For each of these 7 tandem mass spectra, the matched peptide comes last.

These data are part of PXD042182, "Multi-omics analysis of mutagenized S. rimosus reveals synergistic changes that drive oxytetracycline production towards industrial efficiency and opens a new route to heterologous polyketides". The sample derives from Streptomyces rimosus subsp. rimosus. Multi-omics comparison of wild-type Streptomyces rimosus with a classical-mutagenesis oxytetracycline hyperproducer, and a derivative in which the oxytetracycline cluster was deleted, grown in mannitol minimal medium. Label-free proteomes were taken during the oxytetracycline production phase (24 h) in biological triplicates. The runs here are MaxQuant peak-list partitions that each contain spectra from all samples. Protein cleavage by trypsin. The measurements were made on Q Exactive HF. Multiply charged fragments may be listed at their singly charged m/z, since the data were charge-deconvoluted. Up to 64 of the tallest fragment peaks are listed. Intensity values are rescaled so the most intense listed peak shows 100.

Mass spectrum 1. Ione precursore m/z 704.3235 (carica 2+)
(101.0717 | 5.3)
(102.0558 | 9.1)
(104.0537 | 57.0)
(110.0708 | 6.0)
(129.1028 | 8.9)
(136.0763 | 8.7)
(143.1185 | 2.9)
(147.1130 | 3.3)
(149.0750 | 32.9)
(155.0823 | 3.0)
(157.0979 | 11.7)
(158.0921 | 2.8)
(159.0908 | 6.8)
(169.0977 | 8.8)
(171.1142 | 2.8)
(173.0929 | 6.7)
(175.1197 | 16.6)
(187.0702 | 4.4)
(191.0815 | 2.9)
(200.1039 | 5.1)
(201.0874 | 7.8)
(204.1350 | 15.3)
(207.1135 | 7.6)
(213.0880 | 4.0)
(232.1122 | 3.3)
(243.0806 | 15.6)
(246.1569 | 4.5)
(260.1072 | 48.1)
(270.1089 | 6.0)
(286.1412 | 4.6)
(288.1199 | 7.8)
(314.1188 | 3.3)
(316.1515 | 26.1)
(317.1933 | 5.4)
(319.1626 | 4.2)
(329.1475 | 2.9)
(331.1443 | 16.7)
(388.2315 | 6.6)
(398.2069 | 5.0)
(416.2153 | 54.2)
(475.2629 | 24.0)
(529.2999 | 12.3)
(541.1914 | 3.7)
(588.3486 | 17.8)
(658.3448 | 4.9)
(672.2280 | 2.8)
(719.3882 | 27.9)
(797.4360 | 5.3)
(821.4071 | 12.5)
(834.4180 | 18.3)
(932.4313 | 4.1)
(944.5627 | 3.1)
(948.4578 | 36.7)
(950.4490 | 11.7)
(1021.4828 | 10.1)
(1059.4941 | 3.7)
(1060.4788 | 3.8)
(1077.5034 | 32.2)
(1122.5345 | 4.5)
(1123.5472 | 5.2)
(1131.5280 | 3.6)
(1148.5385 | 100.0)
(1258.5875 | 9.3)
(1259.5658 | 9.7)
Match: MQAENDMLSAAAR
Chance of being right: 0.99
Also possible: none
Bonds covered: 11 of 12
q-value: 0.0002
Measured neutral mass: 1406.632 Da
Peak identities: 101.07 Q immonium, 102.06 E immonium, 104.05 M immonium, 158.09 y1-NH3, 173.09 int AE-CO, 175.12 y1, 200.10 int QA, 201.09 int AE, 232.11 a2, 243.08 b2-NH3, 246.16 y2, 260.11 b2, 314.12 b3-NH3, 317.19 y3, 329.15 int QAE, 331.14 b3, 388.23 y4, 475.26 y5, 588.35 y6, 672.23 b6-NH3, 719.39 y7, 834.42 y8, 948.46 y9, 1059.49 y10-H2O, 1060.48 y10-NH3, 1077.50 y10, 1148.54 y11, 1258.59 y12-H2O, 1259.57 y12-NH3

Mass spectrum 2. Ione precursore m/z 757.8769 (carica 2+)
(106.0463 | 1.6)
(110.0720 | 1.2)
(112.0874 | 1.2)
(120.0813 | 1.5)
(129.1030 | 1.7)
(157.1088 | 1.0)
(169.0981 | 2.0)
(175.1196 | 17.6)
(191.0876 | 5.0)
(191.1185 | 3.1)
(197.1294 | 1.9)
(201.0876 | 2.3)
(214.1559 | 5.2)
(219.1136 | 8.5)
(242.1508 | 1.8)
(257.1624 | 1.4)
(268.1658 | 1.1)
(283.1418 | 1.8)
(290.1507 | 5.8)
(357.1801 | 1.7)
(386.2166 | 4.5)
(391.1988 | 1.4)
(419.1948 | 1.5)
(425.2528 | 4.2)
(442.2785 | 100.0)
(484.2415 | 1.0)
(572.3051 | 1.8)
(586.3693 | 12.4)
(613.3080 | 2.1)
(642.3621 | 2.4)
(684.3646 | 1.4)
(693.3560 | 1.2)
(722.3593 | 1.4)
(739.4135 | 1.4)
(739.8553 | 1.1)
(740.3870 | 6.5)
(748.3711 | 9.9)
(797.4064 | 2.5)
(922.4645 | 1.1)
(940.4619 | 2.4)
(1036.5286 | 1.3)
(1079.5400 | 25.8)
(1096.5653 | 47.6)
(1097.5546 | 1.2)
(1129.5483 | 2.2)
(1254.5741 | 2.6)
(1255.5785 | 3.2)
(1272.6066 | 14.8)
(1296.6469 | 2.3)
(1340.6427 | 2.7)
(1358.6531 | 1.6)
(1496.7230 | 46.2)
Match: AFAEPGQNSARPNR
Chance of being right: 0.90
Also possible: none
Bonds covered: 6 of 13
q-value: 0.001
Measured neutral mass: 1513.739 Da
Peak identities: 112.09 R-NH3 immonium, 120.08 F immonium, 157.11 y1-H2O, 175.12 y1, 191.12 a2, 219.11 b2, 283.14 int PGQ, 290.15 b3, 386.22 y3, 391.20 a4, 419.19 b4, 613.31 y11++, 722.36 y13++, 797.41 y7-NH3, 1079.54 y10-NH3, 1096.57 y10, 1129.55 b11, 1296.65 y12, 1340.64 b13

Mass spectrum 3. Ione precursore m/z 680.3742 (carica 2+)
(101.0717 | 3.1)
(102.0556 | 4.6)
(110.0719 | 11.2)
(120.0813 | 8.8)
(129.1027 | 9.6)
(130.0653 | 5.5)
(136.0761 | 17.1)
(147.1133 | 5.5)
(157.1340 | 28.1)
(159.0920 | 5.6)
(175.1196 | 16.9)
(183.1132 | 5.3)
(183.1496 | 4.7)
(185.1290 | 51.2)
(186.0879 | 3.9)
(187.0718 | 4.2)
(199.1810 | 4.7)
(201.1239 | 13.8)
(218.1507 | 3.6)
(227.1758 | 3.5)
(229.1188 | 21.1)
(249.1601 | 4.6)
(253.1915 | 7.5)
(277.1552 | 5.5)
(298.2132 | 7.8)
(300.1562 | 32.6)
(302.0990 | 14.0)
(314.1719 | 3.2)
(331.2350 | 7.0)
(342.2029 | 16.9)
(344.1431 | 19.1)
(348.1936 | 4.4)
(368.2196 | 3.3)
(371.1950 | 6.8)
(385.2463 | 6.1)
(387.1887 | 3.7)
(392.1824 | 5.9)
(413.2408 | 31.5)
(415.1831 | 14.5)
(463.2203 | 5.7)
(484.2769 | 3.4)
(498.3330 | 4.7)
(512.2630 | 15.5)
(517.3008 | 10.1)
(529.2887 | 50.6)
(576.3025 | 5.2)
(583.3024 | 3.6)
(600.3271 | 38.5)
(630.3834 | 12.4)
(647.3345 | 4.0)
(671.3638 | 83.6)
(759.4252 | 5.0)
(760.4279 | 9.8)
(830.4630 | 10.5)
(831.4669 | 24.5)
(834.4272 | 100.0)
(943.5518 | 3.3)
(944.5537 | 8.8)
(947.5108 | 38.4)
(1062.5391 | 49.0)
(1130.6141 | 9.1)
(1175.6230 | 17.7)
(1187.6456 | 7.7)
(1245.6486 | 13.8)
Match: LALDLYAAPAWR
Chance of being right: 0.99
Also possible: none
Bonds covered: 8 of 11
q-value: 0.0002
Measured neutral mass: 1358.734 Da
Peak identities: 136.08 Y immonium, 157.13 a2, 159.09 W immonium, 175.12 y1, 185.13 b2, 201.12 int LD-CO, 229.12 int LD, 249.16 int LY-CO, 277.16 int LY, 298.21 b3, 300.16 int ALD, 342.20 int LDL, 348.19 int LYA, 385.25 a4, 392.18 int DLY, 413.24 b4, 463.22 int DLYA, 512.26 y4-NH3, 529.29 y4, 583.30 y5-NH3, 600.33 y5, 671.36 y6, 760.43 b7, 831.47 b8, 834.43 y7, 947.51 y8, 1062.54 y9, 1175.62 y10

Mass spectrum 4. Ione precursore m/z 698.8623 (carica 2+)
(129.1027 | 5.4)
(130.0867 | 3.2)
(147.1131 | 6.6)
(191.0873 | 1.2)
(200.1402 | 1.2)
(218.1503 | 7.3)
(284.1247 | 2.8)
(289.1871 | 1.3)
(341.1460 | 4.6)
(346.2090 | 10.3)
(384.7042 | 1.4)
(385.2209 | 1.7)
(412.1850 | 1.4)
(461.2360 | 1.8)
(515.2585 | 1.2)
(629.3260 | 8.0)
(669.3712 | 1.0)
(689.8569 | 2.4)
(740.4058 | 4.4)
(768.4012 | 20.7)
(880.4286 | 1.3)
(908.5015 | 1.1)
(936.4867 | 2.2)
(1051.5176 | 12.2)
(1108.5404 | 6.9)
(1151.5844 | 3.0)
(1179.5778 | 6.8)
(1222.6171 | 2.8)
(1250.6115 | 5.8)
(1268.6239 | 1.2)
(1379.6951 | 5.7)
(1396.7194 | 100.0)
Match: RVESGPAAPADGAAK
Chance of being right: 0.99
Also possible: none
Bonds covered: 7 of 14
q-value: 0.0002
Measured neutral mass: 1395.710 Da
Peak identities: 129.10 y1-H2O, 130.09 y1-NH3, 147.11 y1, 200.14 y2-H2O, 218.15 y2, 284.12 int PAD, 289.19 y3, 341.15 int PADG, 346.21 y4, 384.70 b8++, 385.22 b3, 412.19 int PADGA, 461.24 y5, 629.33 y7, 689.86 precursor-H2O++, 740.41 a8, 768.40 b8, 908.50 a10, 936.49 b10, 1051.52 b11, 1108.54 b12, 1151.58 a13, 1179.58 b13, 1222.62 y14-H2O, 1250.61 b14, 1396.72 precursor

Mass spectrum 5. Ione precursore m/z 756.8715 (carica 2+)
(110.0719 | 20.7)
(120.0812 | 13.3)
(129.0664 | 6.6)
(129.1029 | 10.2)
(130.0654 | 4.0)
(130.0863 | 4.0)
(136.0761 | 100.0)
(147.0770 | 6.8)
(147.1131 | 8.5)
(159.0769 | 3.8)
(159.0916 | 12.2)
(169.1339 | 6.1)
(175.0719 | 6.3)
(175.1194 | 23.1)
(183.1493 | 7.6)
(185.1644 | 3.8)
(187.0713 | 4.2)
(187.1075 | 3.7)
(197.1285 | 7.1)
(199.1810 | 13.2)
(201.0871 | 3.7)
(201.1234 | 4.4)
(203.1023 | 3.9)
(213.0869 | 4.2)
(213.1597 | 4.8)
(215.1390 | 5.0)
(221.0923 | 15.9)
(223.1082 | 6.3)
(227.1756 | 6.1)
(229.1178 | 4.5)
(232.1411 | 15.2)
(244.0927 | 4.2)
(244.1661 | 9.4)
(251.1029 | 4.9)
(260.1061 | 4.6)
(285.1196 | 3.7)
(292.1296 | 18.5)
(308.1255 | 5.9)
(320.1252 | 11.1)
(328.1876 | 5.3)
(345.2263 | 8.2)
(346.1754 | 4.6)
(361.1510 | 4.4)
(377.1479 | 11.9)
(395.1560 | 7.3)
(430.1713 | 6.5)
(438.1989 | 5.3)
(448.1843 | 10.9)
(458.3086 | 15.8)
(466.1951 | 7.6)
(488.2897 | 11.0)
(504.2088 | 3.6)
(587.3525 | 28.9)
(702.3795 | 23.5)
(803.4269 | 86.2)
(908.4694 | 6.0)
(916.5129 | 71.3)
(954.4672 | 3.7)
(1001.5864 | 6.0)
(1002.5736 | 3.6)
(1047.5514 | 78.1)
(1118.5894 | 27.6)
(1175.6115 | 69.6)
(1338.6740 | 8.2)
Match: SSYGAMLTDELLGR
Chance of being right: 0.99
Also possible: none
Bonds covered: 12 of 13
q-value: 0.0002
Measured neutral mass: 1511.728 Da
Peak identities: 129.07 int GA, 136.08 Y immonium, 147.08 a2, 175.07 b2, 175.12 y1, 197.13 int LT-H2O, 199.18 int LL-CO, 215.14 int LT, 221.09 int YG, 223.11 int SY-CO, 227.18 int LL, 232.14 y2, 251.10 int SY, 260.11 int GAM, 292.13 int YGA, 308.13 int SYG, 320.13 b3-H2O, 345.23 y3, 377.15 b4-H2O, 395.16 b4, 438.20 a5, 448.18 b5-H2O, 458.31 y4, 466.20 b5, 587.35 y5, 702.38 y6, 803.43 y7, 916.51 y8, 1047.55 y9, 1118.59 y10, 1175.61 y11, 1338.67 y12

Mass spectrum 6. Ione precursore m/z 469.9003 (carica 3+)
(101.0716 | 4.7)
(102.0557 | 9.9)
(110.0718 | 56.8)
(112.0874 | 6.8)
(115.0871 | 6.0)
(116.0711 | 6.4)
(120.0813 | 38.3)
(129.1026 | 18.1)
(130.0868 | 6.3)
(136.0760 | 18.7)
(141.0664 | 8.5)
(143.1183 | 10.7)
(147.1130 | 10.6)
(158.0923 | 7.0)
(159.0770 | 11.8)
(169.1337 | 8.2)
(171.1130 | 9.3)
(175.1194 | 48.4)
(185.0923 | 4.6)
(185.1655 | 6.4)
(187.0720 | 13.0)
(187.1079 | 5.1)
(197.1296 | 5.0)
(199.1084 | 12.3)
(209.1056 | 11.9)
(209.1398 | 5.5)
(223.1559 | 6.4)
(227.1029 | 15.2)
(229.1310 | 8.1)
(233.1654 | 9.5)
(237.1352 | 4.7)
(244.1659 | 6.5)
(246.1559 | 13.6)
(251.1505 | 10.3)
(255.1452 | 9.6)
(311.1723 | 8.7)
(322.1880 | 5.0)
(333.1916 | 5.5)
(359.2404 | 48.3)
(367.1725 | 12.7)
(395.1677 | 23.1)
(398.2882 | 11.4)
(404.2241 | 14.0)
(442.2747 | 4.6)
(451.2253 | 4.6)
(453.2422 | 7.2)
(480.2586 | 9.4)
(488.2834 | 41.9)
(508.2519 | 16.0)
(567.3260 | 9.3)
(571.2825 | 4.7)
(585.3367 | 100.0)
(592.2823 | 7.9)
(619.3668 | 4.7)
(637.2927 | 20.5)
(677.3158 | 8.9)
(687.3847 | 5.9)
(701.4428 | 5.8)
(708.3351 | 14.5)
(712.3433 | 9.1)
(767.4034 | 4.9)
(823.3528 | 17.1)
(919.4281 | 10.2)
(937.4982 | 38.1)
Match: GEAHIEADPEIAR
Chance of being right: 0.99
Also possible: none
Bonds covered: 10 of 12
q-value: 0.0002
Measured neutral mass: 1406.679 Da
Peak identities: 102.06 E immonium, 110.07 H immonium, 112.09 R-NH3 immonium, 158.09 y1-NH3, 159.08 a2, 175.12 y1, 187.07 b2, 199.11 int PE-CO, 209.11 int AH, 223.16 int HI-CO, 227.10 int PE, 229.13 y2-NH3, 246.16 y2, 251.15 int HI, 322.19 int AHI, 359.24 y3, 367.17 a4, 395.17 b4, 480.26 a5, 488.28 y4, 508.25 b5, 567.33 y5-H2O, 585.34 y5, 637.29 b6, 708.34 b7, 823.35 b8

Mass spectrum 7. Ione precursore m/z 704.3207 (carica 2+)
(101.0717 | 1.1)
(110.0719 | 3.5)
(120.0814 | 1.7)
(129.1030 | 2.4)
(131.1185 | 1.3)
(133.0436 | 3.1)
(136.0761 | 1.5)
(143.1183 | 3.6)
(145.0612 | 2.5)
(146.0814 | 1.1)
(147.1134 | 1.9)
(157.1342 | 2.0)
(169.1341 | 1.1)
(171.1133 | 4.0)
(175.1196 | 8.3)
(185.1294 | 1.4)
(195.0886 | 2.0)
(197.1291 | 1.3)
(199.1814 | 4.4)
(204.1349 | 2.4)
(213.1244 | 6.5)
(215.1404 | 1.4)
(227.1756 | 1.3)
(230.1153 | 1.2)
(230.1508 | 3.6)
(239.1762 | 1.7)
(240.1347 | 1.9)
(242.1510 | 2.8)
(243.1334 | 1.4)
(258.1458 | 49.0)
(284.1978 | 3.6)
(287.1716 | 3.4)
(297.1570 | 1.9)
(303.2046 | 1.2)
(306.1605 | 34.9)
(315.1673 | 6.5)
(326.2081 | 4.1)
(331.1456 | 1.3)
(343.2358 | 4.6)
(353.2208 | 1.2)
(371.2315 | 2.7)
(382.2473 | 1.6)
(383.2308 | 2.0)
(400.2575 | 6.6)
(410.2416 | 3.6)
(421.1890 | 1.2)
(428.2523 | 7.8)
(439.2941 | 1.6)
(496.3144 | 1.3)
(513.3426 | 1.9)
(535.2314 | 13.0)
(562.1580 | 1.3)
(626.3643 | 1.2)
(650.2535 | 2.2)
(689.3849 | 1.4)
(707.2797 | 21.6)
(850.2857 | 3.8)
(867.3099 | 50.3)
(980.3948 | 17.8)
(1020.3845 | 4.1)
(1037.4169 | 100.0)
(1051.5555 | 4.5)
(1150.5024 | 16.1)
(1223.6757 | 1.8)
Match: SGLIGLC[Carbamidomethyl]GDNDMR
Chance of being right: 0.99
Also possible: none
Bonds covered: 11 of 12
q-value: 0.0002
Measured neutral mass: 1406.627 Da
Peak identities: 133.04 C(cam) immonium, 143.12 int GL-CO, 145.06 b2, 171.11 int GL, 175.12 y1, 199.18 int LI-CO, 227.18 int LI, 230.15 a3, 240.13 b3-H2O, 258.15 b3, 284.20 int GLI, 306.16 y2, 331.15 int GLC[Carbamidomethyl], 343.24 a4, 353.22 b4-H2O, 371.23 b4, 400.26 a5, 410.24 b5-H2O, 421.19 y3, 428.25 b5, 535.23 y4, 650.25 y5, 707.28 y6, 850.29 y7-NH3, 867.31 y7, 980.39 y8, 1020.38 y9-NH3, 1037.42 y9, 1150.50 y10